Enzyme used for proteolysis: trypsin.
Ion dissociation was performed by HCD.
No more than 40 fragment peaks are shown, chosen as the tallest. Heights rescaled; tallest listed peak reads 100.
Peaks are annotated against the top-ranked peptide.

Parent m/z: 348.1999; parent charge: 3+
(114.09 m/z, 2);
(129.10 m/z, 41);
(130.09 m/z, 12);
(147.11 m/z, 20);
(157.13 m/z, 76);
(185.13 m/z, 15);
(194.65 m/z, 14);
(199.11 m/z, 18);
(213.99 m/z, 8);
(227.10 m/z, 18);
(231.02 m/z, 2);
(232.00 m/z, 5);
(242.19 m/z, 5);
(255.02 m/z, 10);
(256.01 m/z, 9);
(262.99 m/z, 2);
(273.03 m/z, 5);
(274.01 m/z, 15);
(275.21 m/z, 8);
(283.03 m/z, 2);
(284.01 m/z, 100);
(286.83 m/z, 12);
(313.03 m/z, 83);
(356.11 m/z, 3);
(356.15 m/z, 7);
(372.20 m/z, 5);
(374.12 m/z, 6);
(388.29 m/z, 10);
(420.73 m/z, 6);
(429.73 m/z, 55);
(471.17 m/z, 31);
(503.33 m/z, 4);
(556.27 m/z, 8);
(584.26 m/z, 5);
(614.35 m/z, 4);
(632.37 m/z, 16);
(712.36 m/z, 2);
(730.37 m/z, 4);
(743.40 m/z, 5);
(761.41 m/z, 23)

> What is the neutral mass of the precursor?
The calculation (m/z − 1.00728) × 3 returns 1041.578 Da.

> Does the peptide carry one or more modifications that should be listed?
No.

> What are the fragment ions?
157.13 a2, 429.73 y7++, 129.10 y1-H2O, 471.17 internal PEED, 761.41 y6, 147.11 y1, 227.10 internal PE, 199.11 internal PE-CO, 632.37 y5, 185.13 b2, 194.65 y3++, 130.09 y1-NH3, 286.83 y7+++, 388.29 y3, 275.21 y2, 356.15 internal PEE, 420.73 y7-H2O++, 374.12 internal EED, 242.19 internal LK, 584.26 internal PEEDL, 372.20 y6-H2O++, 743.40 y6-H2O, 503.33 y4, 614.35 y5-H2O, 356.11 internal EED-H2O, 712.36 internal PEEDLK

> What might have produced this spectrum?
1. AIPEEDLKK, 99%